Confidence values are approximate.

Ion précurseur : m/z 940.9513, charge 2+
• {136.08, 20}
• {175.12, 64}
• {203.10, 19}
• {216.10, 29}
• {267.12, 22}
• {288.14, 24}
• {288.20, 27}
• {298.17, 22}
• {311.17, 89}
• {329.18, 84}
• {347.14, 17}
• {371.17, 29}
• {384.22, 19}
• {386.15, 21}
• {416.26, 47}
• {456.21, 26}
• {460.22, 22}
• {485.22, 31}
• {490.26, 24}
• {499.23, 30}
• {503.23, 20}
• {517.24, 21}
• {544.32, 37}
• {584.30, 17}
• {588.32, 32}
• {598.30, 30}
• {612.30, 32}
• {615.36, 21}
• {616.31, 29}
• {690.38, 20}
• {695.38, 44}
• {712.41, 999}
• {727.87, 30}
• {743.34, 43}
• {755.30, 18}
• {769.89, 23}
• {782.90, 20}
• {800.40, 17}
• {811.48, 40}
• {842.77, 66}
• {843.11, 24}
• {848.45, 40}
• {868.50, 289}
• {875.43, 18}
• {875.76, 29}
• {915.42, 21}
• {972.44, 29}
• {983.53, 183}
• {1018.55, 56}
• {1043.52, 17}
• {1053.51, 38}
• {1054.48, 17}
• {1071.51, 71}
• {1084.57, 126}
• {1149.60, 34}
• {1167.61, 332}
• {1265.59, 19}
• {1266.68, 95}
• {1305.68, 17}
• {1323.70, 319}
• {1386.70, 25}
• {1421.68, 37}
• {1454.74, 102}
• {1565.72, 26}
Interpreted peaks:
175.12	y1
216.10	internal-SQ
288.14	internal-MGV
288.20	y2
311.17	b3-H2O
329.18	b3
347.14	internal-SQM
416.26	y3
460.22	b4
499.23	b5-H2O
517.24	b5
544.32	y4
584.30	y11-H3PO4(2+)
588.32	a6
598.30	b6-H2O
615.36	y5
616.31	b6
695.38	y6-NH3
712.41	y6
727.87	y14-H3PO4(2+)
800.40	b8-H3PO4
811.48	y7
868.50	y8
915.42	b9-H3PO4
972.44	b10-H3PO4
983.53	y9
1071.51	b11-H3PO4
1084.57	y10
1167.61	y11-H3PO4
1265.59	y11
1266.68	y12-H3PO4
1323.70	y13-H3PO4
1421.68	y13
1454.74	y14-H3PO4
Proposed sequence: LSQMGVT[+79.9663]TDGVPAQQLR
Estimated probability: 98%
Modified residues: phosphorylation on T7; Elemental formula: C75H130N23O29PS; Calculated mass: 1879.8863 Da; Share of listed intensity explained: 80%; Bonds covered: 14 of 16; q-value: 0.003; Taxon: Mus musculus; Precursor neutral mass: 1879.888 Da; Residues whose order the peaks leave open: L1-Q3

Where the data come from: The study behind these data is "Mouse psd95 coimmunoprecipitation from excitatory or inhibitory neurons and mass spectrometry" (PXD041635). Species sampled: Mus musculus. Peptides were produced with trypsin as the protease. Instrument used: LTQ. Fragmentation used: HCD.